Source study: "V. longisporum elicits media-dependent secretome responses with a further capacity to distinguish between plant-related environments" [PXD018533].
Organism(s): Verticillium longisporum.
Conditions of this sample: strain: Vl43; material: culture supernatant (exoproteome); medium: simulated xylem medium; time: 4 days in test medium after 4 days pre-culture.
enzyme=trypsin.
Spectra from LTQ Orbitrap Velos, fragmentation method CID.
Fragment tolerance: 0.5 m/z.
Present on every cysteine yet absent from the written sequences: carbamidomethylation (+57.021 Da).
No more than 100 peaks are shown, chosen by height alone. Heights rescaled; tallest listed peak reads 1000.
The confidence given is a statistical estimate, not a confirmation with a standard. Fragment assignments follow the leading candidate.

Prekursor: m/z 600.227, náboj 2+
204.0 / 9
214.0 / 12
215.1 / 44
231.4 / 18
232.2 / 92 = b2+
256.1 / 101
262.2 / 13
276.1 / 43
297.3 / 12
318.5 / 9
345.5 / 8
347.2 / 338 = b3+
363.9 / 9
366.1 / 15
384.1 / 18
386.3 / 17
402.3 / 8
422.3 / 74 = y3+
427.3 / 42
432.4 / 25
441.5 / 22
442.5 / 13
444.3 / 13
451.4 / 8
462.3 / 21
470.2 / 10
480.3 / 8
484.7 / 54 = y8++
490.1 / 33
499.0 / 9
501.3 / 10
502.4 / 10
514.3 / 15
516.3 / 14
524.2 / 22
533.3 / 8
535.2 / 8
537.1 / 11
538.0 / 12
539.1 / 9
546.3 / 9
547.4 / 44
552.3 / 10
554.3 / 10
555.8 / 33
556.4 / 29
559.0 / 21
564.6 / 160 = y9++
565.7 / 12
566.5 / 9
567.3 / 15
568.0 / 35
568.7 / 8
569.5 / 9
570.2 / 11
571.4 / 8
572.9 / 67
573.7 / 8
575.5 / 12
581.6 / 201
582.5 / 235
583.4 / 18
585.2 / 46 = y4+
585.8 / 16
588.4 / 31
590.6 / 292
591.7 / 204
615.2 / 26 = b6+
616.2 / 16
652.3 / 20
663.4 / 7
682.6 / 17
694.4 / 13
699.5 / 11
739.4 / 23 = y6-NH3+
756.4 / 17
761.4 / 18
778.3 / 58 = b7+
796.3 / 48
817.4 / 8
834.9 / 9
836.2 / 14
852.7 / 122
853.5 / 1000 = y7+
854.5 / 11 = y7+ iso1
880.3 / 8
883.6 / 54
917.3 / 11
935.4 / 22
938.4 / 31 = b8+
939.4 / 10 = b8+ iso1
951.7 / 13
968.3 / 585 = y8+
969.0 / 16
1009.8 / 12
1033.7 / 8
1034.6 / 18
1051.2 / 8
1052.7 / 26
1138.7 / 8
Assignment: ACDPGNYCDK [secure]
Modified residues: only the fixed ones | Calculated monoisotopic mass: 1198.4383 Da | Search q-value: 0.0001 | Observed mass: 1198.439 Da | Order not shown by the fragments: P4-N6, D9-K10